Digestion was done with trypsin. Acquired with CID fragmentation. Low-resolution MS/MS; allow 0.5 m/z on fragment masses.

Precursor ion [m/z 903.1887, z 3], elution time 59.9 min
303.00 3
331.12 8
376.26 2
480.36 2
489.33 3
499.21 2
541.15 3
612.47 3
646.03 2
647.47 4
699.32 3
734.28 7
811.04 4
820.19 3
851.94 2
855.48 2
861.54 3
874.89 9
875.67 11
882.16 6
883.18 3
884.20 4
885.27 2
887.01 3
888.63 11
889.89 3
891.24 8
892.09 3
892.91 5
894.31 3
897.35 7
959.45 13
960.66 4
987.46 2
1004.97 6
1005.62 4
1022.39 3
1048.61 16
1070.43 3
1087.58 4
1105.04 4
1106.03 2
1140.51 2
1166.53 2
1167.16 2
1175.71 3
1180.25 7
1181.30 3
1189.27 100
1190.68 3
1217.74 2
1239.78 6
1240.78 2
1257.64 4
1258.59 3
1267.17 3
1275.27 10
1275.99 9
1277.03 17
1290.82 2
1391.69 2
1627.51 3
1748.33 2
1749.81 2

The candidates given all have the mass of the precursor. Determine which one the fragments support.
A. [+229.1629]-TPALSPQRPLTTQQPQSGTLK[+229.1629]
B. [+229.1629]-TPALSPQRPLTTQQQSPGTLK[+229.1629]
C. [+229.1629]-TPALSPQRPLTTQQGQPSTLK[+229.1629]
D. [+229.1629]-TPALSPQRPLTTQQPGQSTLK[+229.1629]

(A)

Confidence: high, 99%
Annotation: 1189.27 = y20(2+), 1048.61 = y17(2+), 959.45 = y7, 874.89 = b14(2+), 331.12 = b1, 734.28 = y5, 1004.97 = y16(2+), 647.47 = y4, 1087.58 = y8, 1105.04 = y18(2+), 811.04 = b13(2+), 489.33 = y2, 699.32 = b5, 376.26 = y1, 499.21 = b3, 1166.53 = b20(2+), 480.36 = y7(2+), 1391.69 = b11, 1290.82 = b10